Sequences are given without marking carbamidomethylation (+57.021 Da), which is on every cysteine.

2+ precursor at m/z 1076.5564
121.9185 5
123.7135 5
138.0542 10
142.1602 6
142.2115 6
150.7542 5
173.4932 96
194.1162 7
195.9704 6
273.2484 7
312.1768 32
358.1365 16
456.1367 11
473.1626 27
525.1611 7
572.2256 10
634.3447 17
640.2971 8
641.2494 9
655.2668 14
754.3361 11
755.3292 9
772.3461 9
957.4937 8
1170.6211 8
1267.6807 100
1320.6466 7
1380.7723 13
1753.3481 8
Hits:
  NNEDVSIIPPLFTVSVDHR - 90%
Calculated monoisotopic mass: 2151.0960 Da | Mass error: +1.0 ppm | Backbone bonds with an ion: 7 of 18 | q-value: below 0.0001 | Organism: Mus musculus | Order not fixed by the main ion series: N1-E3, S6-I7, P10-D17, H18-R19
Ion assignments:
312.1768 → y2
358.1365 → b3
456.1367 → b4-NH3
473.1626 → b4
572.2256 → b5
634.3447 → y11 2+
641.2494 → b6-H2O
754.3361 → b7-H2O
755.3292 → b7-NH3
772.3461 → b7
1170.6211 → y10
1267.6807 → y11
1380.7723 → y12

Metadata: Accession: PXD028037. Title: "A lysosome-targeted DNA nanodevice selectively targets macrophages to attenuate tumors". Derived from Mus musculus. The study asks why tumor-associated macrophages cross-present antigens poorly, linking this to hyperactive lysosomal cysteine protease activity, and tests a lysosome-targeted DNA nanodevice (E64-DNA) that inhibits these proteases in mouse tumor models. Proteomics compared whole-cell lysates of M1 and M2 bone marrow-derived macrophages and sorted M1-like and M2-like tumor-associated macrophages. Cleavage enzyme: trypsin. Fragmentation by HCD; spectra measured on Orbitrap Fusion Lumos.